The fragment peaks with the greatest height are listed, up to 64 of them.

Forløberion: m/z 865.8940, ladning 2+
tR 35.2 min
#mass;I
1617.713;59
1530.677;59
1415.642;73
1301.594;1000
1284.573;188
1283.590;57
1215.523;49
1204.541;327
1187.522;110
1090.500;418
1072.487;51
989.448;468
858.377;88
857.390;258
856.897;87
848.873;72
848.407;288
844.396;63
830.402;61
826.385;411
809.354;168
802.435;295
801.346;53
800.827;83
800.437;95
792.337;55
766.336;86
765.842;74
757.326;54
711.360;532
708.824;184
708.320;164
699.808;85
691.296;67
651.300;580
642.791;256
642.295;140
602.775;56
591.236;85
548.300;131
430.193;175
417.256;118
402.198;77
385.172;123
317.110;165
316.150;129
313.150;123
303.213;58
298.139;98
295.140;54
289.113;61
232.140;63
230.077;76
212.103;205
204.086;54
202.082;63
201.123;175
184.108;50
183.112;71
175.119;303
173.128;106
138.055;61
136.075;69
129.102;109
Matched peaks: 136.075 = imm Y; 173.128 = a(2); 175.119 = y(1); 183.112 = b(2)-H2O; 184.108 = internal-NP-CO; 201.123 = b(2); 202.082 = internal-DN-CO; 212.103 = internal-NP; 230.077 = internal-DN; 295.140 = internal-PNT-H2O; 298.139 = b(3)-H2O; 303.213 = y(2); 313.150 = internal-PNT; 316.150 = b(3); 317.110 = internal-SDN; 402.198 = a(4); 417.256 = y(3); 430.193 = b(4); 548.300 = y(4); 602.775 = y(9)^2; 642.295 = y(10)-H2O^2; 642.791 = y(10)-NH3^2; 651.300 = y(10)^2; 699.808 = y(11)-NH3^2; 708.320 = y(11)^2; 708.824 = y(11)^2 isotope; 711.360 = y(5); 757.326 = y(12)-NH3^2; 765.842 = y(12)^2; 809.354 = y(13)^2; 826.385 = y(6); 856.897 = parent-H2O^2; 857.390 = parent-NH3^2; 989.448 = y(7); 1072.487 = y(8)-H2O; 1090.500 = y(8); 1187.522 = y(9)-NH3; 1204.541 = y(9); 1283.590 = y(10)-H2O; 1284.573 = y(10)-NH3; 1301.594 = y(10); 1415.642 = y(11); 1530.677 = y(12); 1617.713 = y(13)
Candidates: {"ISDNPNTYDYMNKR": 0.99}
Mods: none
Formula: C73H111N21O26S
Calculated mass: 1729.7730 Da
Backbone bonds with an ion: 13 of 13
Residues the ladder does not order: none

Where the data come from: The protease used was trypsin. Instrument used: Orbitrap Fusion. Fragmentation used: HCD.